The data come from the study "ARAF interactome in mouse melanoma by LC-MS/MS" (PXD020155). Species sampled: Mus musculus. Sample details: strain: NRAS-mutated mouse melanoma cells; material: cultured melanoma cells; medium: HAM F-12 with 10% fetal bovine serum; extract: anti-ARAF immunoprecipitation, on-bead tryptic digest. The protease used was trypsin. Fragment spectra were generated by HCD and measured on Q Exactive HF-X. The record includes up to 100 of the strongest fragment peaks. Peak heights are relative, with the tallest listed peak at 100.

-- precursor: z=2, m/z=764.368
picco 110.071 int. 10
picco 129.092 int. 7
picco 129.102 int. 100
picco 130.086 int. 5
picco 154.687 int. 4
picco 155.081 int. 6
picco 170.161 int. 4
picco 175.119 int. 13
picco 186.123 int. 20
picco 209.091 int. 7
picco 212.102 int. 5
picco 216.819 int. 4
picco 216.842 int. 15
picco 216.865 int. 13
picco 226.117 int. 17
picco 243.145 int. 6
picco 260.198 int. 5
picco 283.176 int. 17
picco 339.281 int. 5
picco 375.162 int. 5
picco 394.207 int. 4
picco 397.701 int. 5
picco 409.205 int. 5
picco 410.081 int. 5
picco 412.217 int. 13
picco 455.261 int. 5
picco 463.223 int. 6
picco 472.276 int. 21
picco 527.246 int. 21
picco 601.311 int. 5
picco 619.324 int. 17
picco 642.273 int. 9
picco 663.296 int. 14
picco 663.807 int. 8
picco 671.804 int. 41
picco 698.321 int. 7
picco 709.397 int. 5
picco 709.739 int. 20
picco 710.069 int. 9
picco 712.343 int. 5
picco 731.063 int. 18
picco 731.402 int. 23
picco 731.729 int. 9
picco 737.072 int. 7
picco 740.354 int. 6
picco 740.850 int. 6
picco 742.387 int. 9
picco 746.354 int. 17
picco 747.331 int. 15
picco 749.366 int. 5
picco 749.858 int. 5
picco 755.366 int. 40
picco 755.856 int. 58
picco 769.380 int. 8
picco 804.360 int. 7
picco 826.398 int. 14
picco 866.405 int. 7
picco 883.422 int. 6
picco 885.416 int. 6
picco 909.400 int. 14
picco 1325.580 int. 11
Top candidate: GKPNYFSDRGSGSR
ID confidence: 0.90
Competing matches: none in contention
Monoisotopic mass: 1526.7226 Da
Backbone bonds with an ion: 6 of 13
From protein: ATP-dependent RNA helicase DDX3Y (Ddx3y, Q62095)
Position in protein: 80-93
Organism: Mus musculus
Neutral mass: 1526.721 Da
Order not fixed by the main ion series: G1-K2, N4-S7, G10-S13
Ion assignments: 755.856 precursor-NH3++; 671.804 y12++; 755.366 precursor-H2O++; 186.123 b2; 619.324 y6; 283.176 b3; 909.400 b8; 663.296 y12-NH3++; 175.119 y1; 1325.580 y12-NH3; 804.360 y8-NH3; 463.223 y5; 601.311 y6-H2O; 375.162 int. PNY; 397.701 b7++